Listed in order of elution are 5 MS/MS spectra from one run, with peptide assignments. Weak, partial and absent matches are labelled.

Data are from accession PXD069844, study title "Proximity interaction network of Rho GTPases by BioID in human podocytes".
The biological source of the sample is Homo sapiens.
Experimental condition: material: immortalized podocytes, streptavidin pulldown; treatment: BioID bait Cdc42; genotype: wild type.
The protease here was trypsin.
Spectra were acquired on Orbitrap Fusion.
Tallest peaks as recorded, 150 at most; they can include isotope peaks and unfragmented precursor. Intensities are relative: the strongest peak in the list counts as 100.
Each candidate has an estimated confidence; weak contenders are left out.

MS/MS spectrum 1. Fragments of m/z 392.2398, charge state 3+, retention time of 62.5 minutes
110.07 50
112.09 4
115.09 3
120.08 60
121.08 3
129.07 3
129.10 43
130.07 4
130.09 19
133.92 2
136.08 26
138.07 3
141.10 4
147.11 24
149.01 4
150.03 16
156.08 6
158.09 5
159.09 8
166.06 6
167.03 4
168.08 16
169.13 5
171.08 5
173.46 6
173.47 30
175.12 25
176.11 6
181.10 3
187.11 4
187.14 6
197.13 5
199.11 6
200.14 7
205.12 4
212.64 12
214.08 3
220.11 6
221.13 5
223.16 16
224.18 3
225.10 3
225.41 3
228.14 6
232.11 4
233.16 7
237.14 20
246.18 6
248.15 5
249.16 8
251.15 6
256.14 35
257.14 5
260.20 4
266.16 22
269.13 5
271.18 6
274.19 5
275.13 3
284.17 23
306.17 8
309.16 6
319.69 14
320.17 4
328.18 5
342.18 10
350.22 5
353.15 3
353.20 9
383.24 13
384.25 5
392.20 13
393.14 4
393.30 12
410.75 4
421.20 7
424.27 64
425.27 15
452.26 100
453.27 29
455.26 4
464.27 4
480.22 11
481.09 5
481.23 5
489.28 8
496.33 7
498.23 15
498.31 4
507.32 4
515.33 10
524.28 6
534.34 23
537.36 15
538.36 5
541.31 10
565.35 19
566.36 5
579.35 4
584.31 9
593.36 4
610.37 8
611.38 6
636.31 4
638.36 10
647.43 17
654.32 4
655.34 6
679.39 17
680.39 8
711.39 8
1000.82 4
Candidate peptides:
1. [Formyl]-ARPVINIVHK: 60%
Precursor neutral mass: 1173.698 Da
Identified fragments: {"110.07": "immonium H", "112.09": "immonium R-NH3", "129.10": "y1-H2O", "130.09": "y1-NH3", "147.11": "y1", "256.14": "b2", "257.14": "b2 M+1", "266.16": "y2-H2O", "284.17": "y2", "350.22": "internal IVH", "353.20": "b3", "383.24": "y3", "384.25": "y3 M+1", "424.27": "a4", "425.27": "a4 M+1", "452.26": "b4", "453.27": "b4 M+1", "496.33": "y4", "537.36": "a5", "538.36": "a5 M+1", "565.35": "b5", "610.37": "y5", "679.39": "b6"}

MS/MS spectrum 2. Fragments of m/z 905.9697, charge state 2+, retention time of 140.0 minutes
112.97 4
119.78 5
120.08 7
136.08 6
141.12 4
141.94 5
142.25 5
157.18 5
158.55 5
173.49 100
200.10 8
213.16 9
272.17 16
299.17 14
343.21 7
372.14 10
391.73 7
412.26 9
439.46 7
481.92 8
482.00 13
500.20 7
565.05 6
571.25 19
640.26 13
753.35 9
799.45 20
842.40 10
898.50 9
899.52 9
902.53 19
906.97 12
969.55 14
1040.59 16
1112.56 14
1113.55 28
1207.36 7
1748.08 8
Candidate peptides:
1. [Formyl]-DLDQASLAAVSQQLAPR: 85%
Formula: C76H127N23O28; Calculated monoisotopic mass: 1809.9221 Da; Mass error: +1.5 ppm; Bonds covered: 9 of 16; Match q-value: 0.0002; Species: Homo sapiens; Precursor neutral mass: 1809.925 Da
Identified fragments: {"272.17": "y2", "343.21": "y3", "372.14": "b3", "500.20": "b4", "571.25": "b5", "640.26": "b6-H2O", "753.35": "b7-H2O", "799.45": "y7", "842.40": "b8", "898.50": "y8", "899.52": "y8 M+1", "969.55": "y9", "1040.59": "y10"}

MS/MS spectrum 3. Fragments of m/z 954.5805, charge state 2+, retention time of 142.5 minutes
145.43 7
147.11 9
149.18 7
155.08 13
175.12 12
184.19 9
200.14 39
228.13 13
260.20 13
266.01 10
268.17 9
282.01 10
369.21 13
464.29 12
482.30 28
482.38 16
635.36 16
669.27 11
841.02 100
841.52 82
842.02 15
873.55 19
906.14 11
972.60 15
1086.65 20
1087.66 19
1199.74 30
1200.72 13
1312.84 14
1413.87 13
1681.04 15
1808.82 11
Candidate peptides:
1. NIPGITLLNVSK[Carboxymethyl]LNILK: 70%
Precursor neutral mass: 1907.146 Da
Identified fragments: {"147.11": "y1", "155.08": "internal PG", "200.14": "a2", "228.13": "b2", "260.20": "y2", "268.17": "internal IPG", "369.21": "internal PGIT", "841.02": "y15^2", "841.52": "y15^2 M+1", "842.02": "y15^2 M+2", "873.55": "y7", "972.60": "y8", "1086.65": "y9", "1087.66": "y9 M+1", "1199.74": "y10", "1312.84": "y11", "1413.87": "y12", "1681.04": "y15"}

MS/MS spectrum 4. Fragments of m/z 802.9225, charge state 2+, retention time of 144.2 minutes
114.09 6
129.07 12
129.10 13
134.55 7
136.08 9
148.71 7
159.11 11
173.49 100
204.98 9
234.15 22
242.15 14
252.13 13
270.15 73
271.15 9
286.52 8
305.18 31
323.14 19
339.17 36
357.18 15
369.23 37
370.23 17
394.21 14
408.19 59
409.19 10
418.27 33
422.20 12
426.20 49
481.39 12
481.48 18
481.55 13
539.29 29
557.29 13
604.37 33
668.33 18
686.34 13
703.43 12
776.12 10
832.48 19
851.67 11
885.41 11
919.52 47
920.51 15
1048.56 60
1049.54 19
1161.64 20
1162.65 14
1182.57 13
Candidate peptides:
1. [Formyl]-LQSSLESEVSVLASK: 90%
Formula: C68H117N17O27; Calculated monoisotopic mass: 1603.8305 Da; Mass error: -0.0 ppm; Bonds covered: 11 of 14; Species: Homo sapiens; Precursor neutral mass: 1603.830 Da
Identified fragments: {"114.09": "a1", "129.10": "y1-H2O", "234.15": "y2", "242.15": "a2", "252.13": "b2-H2O", "270.15": "b2", "271.15": "b2 M+1", "305.18": "y3", "339.17": "b3-H2O", "357.18": "b3", "418.27": "y4", "426.20": "b4-H2O", "539.29": "b5-H2O", "557.29": "b5", "604.37": "y6", "668.33": "b6-H2O", "686.34": "b6", "703.43": "y7", "832.48": "y8", "919.52": "y9", "1048.56": "y10", "1161.64": "y11", "1162.65": "y11 M+1"}

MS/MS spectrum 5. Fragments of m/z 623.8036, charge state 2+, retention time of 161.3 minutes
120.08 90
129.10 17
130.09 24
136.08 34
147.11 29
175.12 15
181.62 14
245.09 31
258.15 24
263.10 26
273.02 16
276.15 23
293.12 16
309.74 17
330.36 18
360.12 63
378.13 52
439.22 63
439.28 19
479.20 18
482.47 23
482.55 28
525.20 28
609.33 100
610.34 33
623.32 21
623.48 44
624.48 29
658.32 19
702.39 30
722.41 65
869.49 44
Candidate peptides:
1. [Formyl]-FSDFLGLYEK: 90%
Formula: C60H83N11O18; Calculated monoisotopic mass: 1245.5918 Da; Mass error: +0.7 ppm; Bonds covered: 6 of 9; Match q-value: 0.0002; Species: Homo sapiens; Precursor neutral mass: 1245.593 Da
Identified fragments: {"120.08": "immonium F", "129.10": "y1-H2O", "130.09": "y1-NH3", "136.08": "immonium Y", "147.11": "y1", "245.09": "b2-H2O", "258.15": "y2-H2O", "263.10": "b2", "293.12": "internal YE", "360.12": "b3-H2O", "378.13": "b3", "439.22": "y3", "525.20": "b4", "609.33": "y5", "610.34": "y5 M+1", "722.41": "y6", "869.49": "y7"}